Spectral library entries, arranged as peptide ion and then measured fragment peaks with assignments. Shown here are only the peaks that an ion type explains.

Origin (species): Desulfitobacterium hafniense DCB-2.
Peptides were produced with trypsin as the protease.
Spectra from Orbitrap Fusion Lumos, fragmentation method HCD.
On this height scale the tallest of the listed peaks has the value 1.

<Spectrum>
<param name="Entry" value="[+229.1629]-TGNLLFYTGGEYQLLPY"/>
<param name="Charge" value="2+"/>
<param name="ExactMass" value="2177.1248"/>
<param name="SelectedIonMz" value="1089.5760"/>
<peak_list>
<p MZ="120.081" I="0.129" assignment="imm. F"/>
<p MZ="136.076" I="0.405" assignment="imm. Y"/>
<p MZ="230.171" I="0.166" assignment="intact tag"/>
<p MZ="244.093" I="0.123" assignment="internal GGE"/>
<p MZ="279.135" I="0.600" assignment="y2"/>
<p MZ="502.284" I="0.180" assignment="b3"/>
<p MZ="615.368" I="0.556" assignment="b4"/>
<p MZ="700.460" I="0.197" assignment="a5"/>
<p MZ="728.453" I="0.720" assignment="b5"/>
<p MZ="847.530" I="0.235" assignment="a6"/>
<p MZ="875.522" I="1.000" assignment="b6"/>
<p MZ="1038.584" I="0.362" assignment="b7"/>
<p MZ="1139.640" I="0.193" assignment="b8"/>
<p MZ="1253.670" I="0.158" assignment="b10"/>
</peak_list>
</Spectrum>
Confidence: almost certain

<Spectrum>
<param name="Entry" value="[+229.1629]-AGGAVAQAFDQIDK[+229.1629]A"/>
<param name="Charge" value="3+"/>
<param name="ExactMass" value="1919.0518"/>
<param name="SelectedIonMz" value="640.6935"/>
<peak_list>
<p MZ="101.071" I="0.081" assignment="imm. Q"/>
<p MZ="120.081" I="0.336" assignment="imm. F"/>
<p MZ="191.119" I="0.079" assignment="internal AF-CO"/>
<p MZ="200.104" I="0.195" assignment="internal AQ"/>
<p MZ="219.114" I="0.047" assignment="internal AF"/>
<p MZ="230.171" I="0.468" assignment="intact tag"/>
<p MZ="235.109" I="0.033" assignment="internal FD-CO"/>
<p MZ="244.094" I="0.091" assignment="internal DQ"/>
<p MZ="263.104" I="0.072" assignment="internal FD"/>
<p MZ="271.141" I="0.031" assignment="internal AQA"/>
<p MZ="273.214" I="0.052" assignment="a1"/>
<p MZ="301.209" I="0.163" assignment="b1"/>
<p MZ="334.141" I="0.037" assignment="internal AFD"/>
<p MZ="391.163" I="0.040" assignment="internal FDQ"/>
<p MZ="415.252" I="0.097" assignment="b3"/>
<p MZ="447.315" I="0.438" assignment="y2"/>
<p MZ="458.294" I="0.135" assignment="a4"/>
<p MZ="486.289" I="0.612" assignment="b4"/>
<p MZ="557.363" I="0.194" assignment="a5"/>
<p MZ="562.342" I="0.785" assignment="y3"/>
<p MZ="585.358" I="1.000" assignment="b5"/>
<p MZ="628.399" I="0.045" assignment="a6"/>
<p MZ="656.395" I="0.555" assignment="b6"/>
<p MZ="675.426" I="0.269" assignment="y4"/>
<p MZ="756.459" I="0.069" assignment="a7"/>
<p MZ="784.454" I="0.404" assignment="b7"/>
<p MZ="803.484" I="0.067" assignment="y5"/>
<p MZ="855.491" I="0.260" assignment="b8"/>
<p MZ="918.512" I="0.115" assignment="y6"/>
<p MZ="1065.581" I="0.043" assignment="y7"/>
<p MZ="1117.586" I="0.099" assignment="b10"/>
</peak_list>
</Spectrum>
Confidence: almost certain

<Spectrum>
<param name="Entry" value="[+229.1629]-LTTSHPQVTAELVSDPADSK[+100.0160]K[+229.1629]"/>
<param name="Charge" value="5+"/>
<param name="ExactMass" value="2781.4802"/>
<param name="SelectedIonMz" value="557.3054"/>
<peak_list>
<p MZ="102.055" I="0.205" assignment="imm. E"/>
<p MZ="110.072" I="0.581" assignment="imm. H"/>
<p MZ="230.171" I="1.000" assignment="intact tag"/>
<p MZ="284.125" I="0.406" assignment="internal DPA"/>
<p MZ="325.189" I="0.173" assignment="internal PQV"/>
<p MZ="343.255" I="0.148" assignment="b1"/>
<p MZ="376.278" I="0.699" assignment="y1"/>
<p MZ="478.769" I="0.201" assignment="y6-H2O^2+"/>
<p MZ="487.774" I="0.499" assignment="y6^2+"/>
<p MZ="497.782" I="0.720" assignment="b7^2+"/>
<p MZ="547.316" I="0.331" assignment="b8^2+"/>
<p MZ="588.836" I="0.356" assignment="b9-H2O^2+"/>
<p MZ="597.840" I="0.182" assignment="b9^2+"/>
<p MZ="604.390" I="0.228" assignment="y2"/>
<p MZ="624.354" I="0.219" assignment="b10-H2O^2+"/>
<p MZ="624.855" I="0.226" assignment="b10-H2O^2+ 13C"/>
<p MZ="632.385" I="0.343" assignment="b4"/>
<p MZ="633.360" I="0.239" assignment="b10^2+"/>
<p MZ="691.422" I="0.301" assignment="y3"/>
<p MZ="697.880" I="0.671" assignment="b11^2+"/>
<p MZ="698.382" I="0.762" assignment="b11^2+ 13C"/>
<p MZ="741.449" I="0.166" assignment="a5"/>
<p MZ="769.444" I="0.688" assignment="b5"/>
<p MZ="806.449" I="0.417" assignment="y4"/>
<p MZ="877.486" I="0.233" assignment="y5"/>
</peak_list>
</Spectrum>
Confidence: highly likely